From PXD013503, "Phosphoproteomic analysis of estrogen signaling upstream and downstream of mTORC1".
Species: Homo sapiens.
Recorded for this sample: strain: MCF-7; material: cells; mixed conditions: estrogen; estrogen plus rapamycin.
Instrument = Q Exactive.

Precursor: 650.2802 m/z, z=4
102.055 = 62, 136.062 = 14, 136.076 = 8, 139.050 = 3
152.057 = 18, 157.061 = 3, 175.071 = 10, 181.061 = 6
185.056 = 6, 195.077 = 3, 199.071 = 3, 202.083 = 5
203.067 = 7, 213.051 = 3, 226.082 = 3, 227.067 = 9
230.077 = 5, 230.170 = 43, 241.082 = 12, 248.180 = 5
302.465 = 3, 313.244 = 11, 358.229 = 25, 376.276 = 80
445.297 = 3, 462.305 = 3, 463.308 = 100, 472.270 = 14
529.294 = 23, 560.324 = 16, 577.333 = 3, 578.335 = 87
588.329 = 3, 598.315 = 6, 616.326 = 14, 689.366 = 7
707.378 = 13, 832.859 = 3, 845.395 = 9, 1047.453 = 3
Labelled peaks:
y(1) +K[+229.1629]	376.276
y(2) +S	463.308
y(3) +D	578.335
y(4) +E	707.378
b(1) +[+229.1629]-Q	358.229
b(2) +N	472.270
b(3) +G	529.294
b(4) +S	616.326
b(6) +ND	845.395
b(8) +SD	1047.453
y(2)-18	445.297
y(3)-18	560.324
y(4)-18	689.366
b(4)-18	598.315
b(13)-98^2	832.859
a(4)	588.329
int. DS-28	175.071
int. DS-18	185.056
int. SN	202.083
int. DS	203.067
int. ND	230.077
immonium E	102.055
immonium Y	136.076
whole tag	230.170
Suggested sequence: [+229.1629]-QNGSNDSDRYS[+79.9663]DNEEDSK[+229.1629] (prob. 85%); or [+229.1629]-QNGSNDS[+79.9663]DRYSDNEEDSK[+229.1629] (prob. 10%)
These differ only in where the modification sits.
Modified residues: a TMT 6/10/11-plex tag on the N-terminus, phosphorylation on S11 and a TMT 6/10/11-plex tag on K18; Mass error: -0.1 ppm; Intensity explained: 85%; From protein: Lamina-associated polypeptide 2, isoforms beta/gamma (TMPO, P42167); Residues: 174-191; Species: Homo sapiens; Neutral mass: 2597.092 Da